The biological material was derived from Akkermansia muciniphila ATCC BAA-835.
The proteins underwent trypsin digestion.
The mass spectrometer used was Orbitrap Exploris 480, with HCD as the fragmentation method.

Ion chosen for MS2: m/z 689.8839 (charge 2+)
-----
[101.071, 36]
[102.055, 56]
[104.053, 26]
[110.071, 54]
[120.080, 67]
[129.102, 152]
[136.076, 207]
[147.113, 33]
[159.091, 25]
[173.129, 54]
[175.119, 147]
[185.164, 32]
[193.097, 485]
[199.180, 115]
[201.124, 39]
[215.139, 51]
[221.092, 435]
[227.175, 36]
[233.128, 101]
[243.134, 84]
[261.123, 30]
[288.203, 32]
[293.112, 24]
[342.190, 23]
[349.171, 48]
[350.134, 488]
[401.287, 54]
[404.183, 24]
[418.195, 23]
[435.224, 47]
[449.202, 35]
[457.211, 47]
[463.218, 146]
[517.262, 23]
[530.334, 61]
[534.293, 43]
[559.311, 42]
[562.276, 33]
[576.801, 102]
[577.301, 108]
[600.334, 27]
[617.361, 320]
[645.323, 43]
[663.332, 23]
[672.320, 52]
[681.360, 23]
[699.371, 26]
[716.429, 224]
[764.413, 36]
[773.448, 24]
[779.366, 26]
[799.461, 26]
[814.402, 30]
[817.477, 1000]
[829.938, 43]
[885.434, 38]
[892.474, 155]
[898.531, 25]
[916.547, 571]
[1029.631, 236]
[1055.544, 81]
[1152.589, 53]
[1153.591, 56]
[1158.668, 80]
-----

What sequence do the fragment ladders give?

The neutral mass is 1377.753 Da for the 2+ precursor at m/z 689.8839.

The y ladder begins at 19.018 (water plus a proton) and is read from the C-terminus:
y1 175.119: +156.101 = R
y2 288.203: +113.084 = L/I
y3 401.287: +113.084 = L/I
y4 530.334: +129.047 = E
y5 617.361: +87.027 = S
y6 716.429: +99.068 = V
y7 817.477: +101.048 = T
y8 916.547: +99.070 = V
y9 1029.631: +113.084 = L/I
y10 1158.668: +129.037 = E
Delta (MH+ - last y): 220.09 = a gap consistent with G + Y

b ions read from the N-terminal end; the starting point is a proton (1.007):
b2 221.092: +220.085 = a gap consistent with G + Y
b3 350.134: +129.042 = E
b4 463.218: +113.084 = L/I
b6 663.332: +200.114 = a gap consistent with L/I + S, or T + V

Putting the steps together: <gap 220.085>ELVTVSELLR. This is not a full sequence. Any L could be I.

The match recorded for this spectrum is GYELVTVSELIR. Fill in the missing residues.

220.085 = GY (calculated 220.085)
Peptide mass: 1377.750 Da (calculated).

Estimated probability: 0.99
Ion assignments: y1 175.119, y2 288.203, y3 401.287, y4 530.334, y5 617.361, y6 716.429, y7 817.477, y8 916.547, y9 1029.631, y10 1158.668, b2 221.092, b3 350.134, b4 463.218, b6 663.332, y5-NH3 600.334, y7-H2O 799.461, y8-H2O 898.531, b6-H2O 645.323, a2 193.097, a4 435.224, int VT-CO 173.129, int VT 201.124, int EL-CO 215.139, int EL 243.134, int YE 293.112, Imm-E 102.055, Imm-Y 136.076
Probable co-eluting peptide: LLPYGAFVELEK, 2+, precursor 689.89. Ions: y1 147.113, b2 227.175, y6 764.413, y8 892.474, y9 1055.544, y10 1152.589